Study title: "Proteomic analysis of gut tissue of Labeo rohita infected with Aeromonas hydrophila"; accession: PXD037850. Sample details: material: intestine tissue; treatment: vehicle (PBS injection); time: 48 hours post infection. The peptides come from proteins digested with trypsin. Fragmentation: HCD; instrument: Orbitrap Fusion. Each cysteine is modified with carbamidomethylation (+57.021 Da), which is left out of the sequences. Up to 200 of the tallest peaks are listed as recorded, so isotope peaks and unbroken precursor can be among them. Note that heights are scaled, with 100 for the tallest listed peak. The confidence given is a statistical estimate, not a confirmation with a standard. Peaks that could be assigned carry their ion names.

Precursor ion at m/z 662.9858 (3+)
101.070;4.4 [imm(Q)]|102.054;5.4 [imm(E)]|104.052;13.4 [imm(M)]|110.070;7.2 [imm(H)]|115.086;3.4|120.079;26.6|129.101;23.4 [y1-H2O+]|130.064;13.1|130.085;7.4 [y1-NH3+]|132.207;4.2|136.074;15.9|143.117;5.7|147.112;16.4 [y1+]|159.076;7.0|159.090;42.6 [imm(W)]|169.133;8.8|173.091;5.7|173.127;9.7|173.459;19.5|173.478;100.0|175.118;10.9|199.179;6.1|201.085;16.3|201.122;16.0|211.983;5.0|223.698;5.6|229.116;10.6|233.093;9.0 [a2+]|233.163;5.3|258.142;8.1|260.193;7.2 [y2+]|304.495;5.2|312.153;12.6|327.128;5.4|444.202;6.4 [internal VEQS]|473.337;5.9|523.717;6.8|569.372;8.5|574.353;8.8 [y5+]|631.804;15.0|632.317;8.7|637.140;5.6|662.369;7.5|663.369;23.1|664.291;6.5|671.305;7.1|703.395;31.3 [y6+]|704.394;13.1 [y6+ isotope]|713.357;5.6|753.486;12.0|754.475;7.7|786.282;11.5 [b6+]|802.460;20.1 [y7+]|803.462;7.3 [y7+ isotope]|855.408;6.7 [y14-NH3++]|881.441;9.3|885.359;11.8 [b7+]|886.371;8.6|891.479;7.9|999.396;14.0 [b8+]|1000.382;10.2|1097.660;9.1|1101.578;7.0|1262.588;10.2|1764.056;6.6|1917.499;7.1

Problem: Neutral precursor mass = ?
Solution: It is 1985.936 Da, since (m/z − 1.00728) × 3 gives that value.

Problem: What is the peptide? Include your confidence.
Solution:
1) MEQEHMVNWVEQSVIK [99%]

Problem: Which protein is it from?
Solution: ATP synthase subunit b (H4Q32_007308, A0ABQ8MGA3), residues 252 to 267 (other genes whose proteins hold it: 1).

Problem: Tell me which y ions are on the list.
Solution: y1, y2, y5, y6 and y7.

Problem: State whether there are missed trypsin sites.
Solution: Zero missed sites.

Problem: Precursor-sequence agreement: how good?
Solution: From the calculated m/z, 662.9852, an error of +0.8 ppm follows.